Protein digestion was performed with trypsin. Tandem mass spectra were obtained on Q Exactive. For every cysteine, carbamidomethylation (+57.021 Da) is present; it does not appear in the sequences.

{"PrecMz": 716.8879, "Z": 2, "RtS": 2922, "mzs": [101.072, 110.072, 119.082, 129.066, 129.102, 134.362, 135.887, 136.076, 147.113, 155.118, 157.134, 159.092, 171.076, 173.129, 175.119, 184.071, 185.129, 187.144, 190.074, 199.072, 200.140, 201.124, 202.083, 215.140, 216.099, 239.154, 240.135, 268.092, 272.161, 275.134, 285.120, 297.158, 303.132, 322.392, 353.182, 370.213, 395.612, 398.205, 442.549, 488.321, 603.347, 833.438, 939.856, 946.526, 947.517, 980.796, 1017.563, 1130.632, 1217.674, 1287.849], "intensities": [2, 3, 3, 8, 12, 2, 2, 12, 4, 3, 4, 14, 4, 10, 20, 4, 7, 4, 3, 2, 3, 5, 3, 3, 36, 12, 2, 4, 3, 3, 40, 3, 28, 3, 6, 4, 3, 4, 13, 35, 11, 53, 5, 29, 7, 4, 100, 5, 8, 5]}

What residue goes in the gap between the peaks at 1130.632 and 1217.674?
Gap: 87.042 | Match: serine (S) | Residue mass: 87.032

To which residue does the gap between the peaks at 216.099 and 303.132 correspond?
Gap: 87.033 | Match: serine (S) | Residue mass: 87.032

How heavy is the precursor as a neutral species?
With 1.00728 as the proton mass, (m/z − 1.00728) × 2 = 1431.761 Da.

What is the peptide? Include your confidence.
TNSIAITEDVTIR, 0.99

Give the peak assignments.
m/z 157.134: internal IA-CO
m/z 173.129: internal SI-CO
m/z 175.119: y1
m/z 184.071: internal NS-H2O
m/z 185.129: internal IA
m/z 187.144: internal IT-CO
m/z 199.072: b2-NH3
m/z 201.124: internal SI
m/z 202.083: internal NS
m/z 215.140: internal IT
m/z 216.099: b2
m/z 272.161: internal SIA
m/z 275.134: a3
m/z 285.120: b3-H2O
m/z 303.132: b3
m/z 398.205: b4-H2O
m/z 488.321: y4
m/z 603.347: y5
m/z 833.438: y7
m/z 946.526: y8
m/z 1017.563: y9
m/z 1130.632: y10
m/z 1217.674: y11

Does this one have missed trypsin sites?
Zero missed sites.